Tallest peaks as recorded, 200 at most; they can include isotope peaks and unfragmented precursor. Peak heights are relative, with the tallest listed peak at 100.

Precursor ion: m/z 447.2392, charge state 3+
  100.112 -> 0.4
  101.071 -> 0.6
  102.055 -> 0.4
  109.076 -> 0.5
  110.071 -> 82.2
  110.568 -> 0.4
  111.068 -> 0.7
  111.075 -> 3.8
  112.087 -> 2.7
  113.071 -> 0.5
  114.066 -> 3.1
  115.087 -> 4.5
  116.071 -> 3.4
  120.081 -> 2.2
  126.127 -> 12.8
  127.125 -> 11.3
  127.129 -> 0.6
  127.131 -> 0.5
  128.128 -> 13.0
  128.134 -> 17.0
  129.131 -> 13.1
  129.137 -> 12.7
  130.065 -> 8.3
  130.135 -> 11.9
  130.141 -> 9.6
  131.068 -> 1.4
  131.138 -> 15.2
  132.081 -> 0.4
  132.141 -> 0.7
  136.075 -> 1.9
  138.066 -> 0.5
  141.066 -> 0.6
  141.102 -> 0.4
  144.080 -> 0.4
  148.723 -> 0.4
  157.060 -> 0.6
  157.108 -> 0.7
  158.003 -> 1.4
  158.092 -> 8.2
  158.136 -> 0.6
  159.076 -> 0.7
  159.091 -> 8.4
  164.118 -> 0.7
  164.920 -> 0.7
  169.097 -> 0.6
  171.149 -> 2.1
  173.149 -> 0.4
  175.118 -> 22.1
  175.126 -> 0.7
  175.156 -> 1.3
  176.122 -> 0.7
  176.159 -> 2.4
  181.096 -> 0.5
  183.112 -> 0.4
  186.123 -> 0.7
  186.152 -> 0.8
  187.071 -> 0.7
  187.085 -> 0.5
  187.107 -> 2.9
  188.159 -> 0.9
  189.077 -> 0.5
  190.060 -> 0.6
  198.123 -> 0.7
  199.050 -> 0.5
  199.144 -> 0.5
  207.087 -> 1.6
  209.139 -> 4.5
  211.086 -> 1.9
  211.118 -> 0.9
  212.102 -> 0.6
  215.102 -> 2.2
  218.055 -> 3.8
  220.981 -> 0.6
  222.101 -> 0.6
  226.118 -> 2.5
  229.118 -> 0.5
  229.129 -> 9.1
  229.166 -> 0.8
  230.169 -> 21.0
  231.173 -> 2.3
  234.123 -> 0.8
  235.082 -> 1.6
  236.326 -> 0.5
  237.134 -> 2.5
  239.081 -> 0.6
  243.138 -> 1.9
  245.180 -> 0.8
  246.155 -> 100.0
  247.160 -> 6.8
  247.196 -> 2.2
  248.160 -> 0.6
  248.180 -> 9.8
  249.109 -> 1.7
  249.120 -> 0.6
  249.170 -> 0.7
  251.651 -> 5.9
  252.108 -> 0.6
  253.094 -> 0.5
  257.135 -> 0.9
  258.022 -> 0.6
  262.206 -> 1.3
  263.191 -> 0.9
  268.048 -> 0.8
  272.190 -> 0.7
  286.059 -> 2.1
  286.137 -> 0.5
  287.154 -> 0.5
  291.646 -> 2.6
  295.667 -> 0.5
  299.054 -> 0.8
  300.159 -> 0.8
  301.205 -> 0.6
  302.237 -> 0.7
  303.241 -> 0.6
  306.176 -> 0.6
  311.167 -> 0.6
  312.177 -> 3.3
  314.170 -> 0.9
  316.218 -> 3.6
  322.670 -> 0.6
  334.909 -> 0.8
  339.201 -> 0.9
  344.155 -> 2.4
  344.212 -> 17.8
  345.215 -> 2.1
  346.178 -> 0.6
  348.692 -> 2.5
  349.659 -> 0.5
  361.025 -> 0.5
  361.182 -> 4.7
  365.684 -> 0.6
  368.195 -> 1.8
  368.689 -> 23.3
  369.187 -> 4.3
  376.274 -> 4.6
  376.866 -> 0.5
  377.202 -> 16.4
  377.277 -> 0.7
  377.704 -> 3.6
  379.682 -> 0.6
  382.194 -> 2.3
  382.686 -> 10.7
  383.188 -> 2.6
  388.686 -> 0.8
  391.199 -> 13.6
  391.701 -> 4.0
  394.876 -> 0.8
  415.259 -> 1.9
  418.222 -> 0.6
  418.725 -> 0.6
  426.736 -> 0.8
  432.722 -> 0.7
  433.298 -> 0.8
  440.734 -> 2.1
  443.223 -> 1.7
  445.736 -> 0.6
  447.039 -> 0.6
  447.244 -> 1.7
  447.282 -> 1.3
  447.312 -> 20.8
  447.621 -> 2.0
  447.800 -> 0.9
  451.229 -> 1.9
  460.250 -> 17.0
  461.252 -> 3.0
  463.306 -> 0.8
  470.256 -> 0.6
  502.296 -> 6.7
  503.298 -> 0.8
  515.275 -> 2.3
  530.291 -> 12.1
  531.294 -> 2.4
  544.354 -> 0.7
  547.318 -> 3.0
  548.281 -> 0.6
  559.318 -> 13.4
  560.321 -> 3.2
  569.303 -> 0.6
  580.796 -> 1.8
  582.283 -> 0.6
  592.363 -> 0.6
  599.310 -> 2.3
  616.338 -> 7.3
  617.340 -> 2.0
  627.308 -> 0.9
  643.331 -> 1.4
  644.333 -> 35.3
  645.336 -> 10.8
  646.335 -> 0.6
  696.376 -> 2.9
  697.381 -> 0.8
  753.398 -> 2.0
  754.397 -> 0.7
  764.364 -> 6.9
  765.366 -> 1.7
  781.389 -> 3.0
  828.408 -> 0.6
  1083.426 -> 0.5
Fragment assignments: 175.12 -> y1, 246.16 -> y2, 361.18 -> y3, 181.10 -> y3^2, 460.25 -> y4, 559.32 -> y5, 696.38 -> y6, 348.69 -> y6^2, 344.21 -> b1, 530.29 -> b2, 644.33 -> b3, 781.39 -> b4, 391.20 -> b4^2, 440.73 -> b5^2, 157.11 -> y1-18, 158.09 -> y1-17, 229.13 -> y2-17, 344.16 -> y3-17, 443.22 -> y4-17, 627.31 -> b3-17, 764.36 -> b4-17, 382.19 -> b4-18^2, 382.69 -> b4-17^2, 316.22 -> a1, 502.30 -> a2, 616.34 -> a3, 753.40 -> a4, 159.08 -> internal-DA-28, 171.15 -> internal-VV-28, 187.07 -> internal-DA, 187.11 -> internal-VD-28, 199.14 -> internal-VV, 209.14 -> internal-HV-28, 215.10 -> internal-VD, 237.13 -> internal-HV, 252.11 -> internal-NH, 286.14 -> internal-VDA, 314.17 -> internal-VVD, 451.23 -> internal-HVVD, 110.07 -> imm. H, 112.09 -> imm. R-17, 159.09 -> imm. W, 230.17 -> cleaved tag, 126.13 -> reporter ion, 127.13 -> reporter ion, 127.13 -> reporter ion, 127.13 -> reporter ion, 128.13 -> reporter ion, 128.13 -> reporter ion, 129.13 -> reporter ion, 129.14 -> reporter ion, 130.14 -> reporter ion, 130.14 -> reporter ion, 131.14 -> reporter ion, 111.08 -> imm. H 13C, 132.14 -> reporter ion 13C, 176.12 -> y1 13C, 231.17 -> cleaved tag 13C, 247.16 -> y2 13C, 345.22 -> b1 13C, 383.19 -> b4-17^2 13C, 391.70 -> b4^2 13C, 461.25 -> y4 13C, 503.30 -> a2 13C, 531.29 -> b2 13C, 560.32 -> y5 13C, 617.34 -> a3 13C, 645.34 -> b3 13C, 646.34 -> b3 13C2, 697.38 -> y6 13C, 754.40 -> a4 13C, 765.37 -> b4-17 13C
Call: (tmt)-NWNHVVDAR (confidence 99%)
Modifications: a TMT 6/10/11-plex tag on the N-terminus | Chemical formula: C56[13C]4H91N18[15N]O16 | Cleavages seen: 8 of 8 | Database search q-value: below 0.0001 | Protein: SIN3-HDAC complex-associated factor (Sinhcaf, Q8C8M1) | Location: 73-81 | Organism: Mus musculus

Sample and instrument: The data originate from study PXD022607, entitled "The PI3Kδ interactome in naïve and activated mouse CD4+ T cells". Sample origin: Mus musculus. Sample details: material: CD4+ T cell blasts; extract: streptavidin affinity purification; mixed: p110δ-AviTag vs control pull-down, unstimulated vs TCR-stimulated. Digestion of the proteins employed trypsin. The peptide ions were fragmented by HCD; the mass spectrometer was Q Exactive Plus.